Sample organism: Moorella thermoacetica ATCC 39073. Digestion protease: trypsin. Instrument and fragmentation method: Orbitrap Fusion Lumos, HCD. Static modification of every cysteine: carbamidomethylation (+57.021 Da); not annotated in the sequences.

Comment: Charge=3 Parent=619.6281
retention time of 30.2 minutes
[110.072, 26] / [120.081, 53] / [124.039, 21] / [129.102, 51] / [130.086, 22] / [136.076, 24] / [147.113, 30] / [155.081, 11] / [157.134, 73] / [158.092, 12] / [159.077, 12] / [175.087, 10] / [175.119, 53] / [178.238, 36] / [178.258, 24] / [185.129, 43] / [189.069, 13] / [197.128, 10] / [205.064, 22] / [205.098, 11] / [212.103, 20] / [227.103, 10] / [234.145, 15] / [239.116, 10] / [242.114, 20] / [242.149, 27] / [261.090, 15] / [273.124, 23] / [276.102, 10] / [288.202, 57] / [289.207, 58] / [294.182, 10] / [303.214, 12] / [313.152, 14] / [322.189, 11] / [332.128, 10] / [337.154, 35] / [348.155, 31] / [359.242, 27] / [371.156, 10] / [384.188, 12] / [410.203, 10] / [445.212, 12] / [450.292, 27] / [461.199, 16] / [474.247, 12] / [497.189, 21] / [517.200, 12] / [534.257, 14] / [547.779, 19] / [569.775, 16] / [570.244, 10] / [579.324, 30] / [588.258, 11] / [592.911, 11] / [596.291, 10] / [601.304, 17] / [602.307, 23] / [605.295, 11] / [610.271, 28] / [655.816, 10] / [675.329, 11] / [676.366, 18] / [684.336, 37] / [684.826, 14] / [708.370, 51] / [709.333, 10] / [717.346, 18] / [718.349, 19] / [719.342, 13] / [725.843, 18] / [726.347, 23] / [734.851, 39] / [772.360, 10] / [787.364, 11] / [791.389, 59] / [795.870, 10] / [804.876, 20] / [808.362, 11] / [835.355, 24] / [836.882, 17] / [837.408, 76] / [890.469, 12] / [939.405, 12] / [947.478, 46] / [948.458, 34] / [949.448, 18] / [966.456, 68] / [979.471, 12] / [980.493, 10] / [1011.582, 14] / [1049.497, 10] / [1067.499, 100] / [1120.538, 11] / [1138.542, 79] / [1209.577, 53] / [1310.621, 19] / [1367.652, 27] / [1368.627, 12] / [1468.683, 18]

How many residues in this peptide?
Number of residues: 17.

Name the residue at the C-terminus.
Lysine, K.

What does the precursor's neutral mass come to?
1855.862 Da, i.e. (m/z − 1.00728) × 3.

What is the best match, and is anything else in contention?
* LAGM(ox)TGTAATEEEEFRK: 0.99

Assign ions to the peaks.
1067.499,y8
1138.542,y9
837.408,y6
157.134,a2
966.456,y7
120.081,Imm-F
1209.577,y10
129.102,y1-H2O
708.370,y5
185.129,b2
734.851,y13^2
684.336,y12^2
948.458,y7-H2O
579.324,y4
147.113,y1
1367.652,y12
242.149,b3
726.347,y13-NH3^2
205.064,int GM(ox)
130.086,y1-NH3
804.876,y15-CH4SO^2
1310.621,y11
725.843,y13-H2O^2
1468.683,y13
836.882,y15^2
569.775,y9^2
534.257,y8^2
719.342,b8
159.077,int TG
303.214,y2
808.362,y14^2
675.329,y12-H2O^2
1120.538,y9-H2O
605.295,y10^2
596.291,y10-H2O^2
410.203,y6-H2O^2
655.816,y11^2
1049.497,y8-H2O
276.102,int AGM(ox)
772.360,b9-H2O

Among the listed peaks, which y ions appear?
y1, y2, y4, y5, y6, y7, y8, y9, y10, y11, y12, y13, y14 and y15.

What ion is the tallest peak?
The ion y8 accounts for m/z 1067.499: the last 8 residues (TEEEEFRK), charge 1+.